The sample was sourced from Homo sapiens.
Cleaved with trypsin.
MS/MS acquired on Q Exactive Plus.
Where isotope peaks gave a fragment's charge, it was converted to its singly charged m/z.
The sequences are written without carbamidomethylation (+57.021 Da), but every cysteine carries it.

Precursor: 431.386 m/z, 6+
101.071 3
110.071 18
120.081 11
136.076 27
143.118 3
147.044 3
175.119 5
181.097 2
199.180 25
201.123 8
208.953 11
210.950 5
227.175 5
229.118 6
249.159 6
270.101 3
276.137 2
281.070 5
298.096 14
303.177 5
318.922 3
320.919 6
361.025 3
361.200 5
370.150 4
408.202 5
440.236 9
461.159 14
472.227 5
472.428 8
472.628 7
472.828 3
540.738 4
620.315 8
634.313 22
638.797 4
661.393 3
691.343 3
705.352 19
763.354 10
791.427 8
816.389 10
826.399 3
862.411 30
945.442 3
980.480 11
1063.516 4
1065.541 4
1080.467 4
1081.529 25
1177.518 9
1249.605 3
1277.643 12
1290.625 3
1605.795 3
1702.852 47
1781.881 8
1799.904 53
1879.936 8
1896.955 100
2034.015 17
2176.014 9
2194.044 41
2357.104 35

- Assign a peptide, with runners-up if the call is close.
  LLYCHPPPGRDPVTFQHQHQR (99%)

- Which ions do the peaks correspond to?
    1896.955 y16
  1799.904 y15
  1702.852 y14
  2194.044 y18
  2357.104 y19
  136.076 Y immonium
  1081.529 y8
  199.180 a2
  705.352 y5
  110.071 H immonium
  2034.015 y17
  298.096 internal CH
  461.159 internal YCH
  1277.643 y10
  980.480 y7
  120.081 F immonium
  816.389 y6-NH3
  440.236 y3
  1879.936 y16-NH3
  201.123 internal VT
  620.315 internal PPPGRD
  1781.881 y15-H2O
  227.175 b2
  175.119 y1
  303.177 y2
  1063.516 y8-H2O
  1605.795 y13
  101.071 Q immonium
  270.101 internal CH-CO
  276.137 y4-NH3^2+

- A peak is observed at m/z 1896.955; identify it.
  At m/z 1896.955 the ion is y16, which denotes the last 16 residues (PPPGRDPVTFQHQHQR), charge 1+.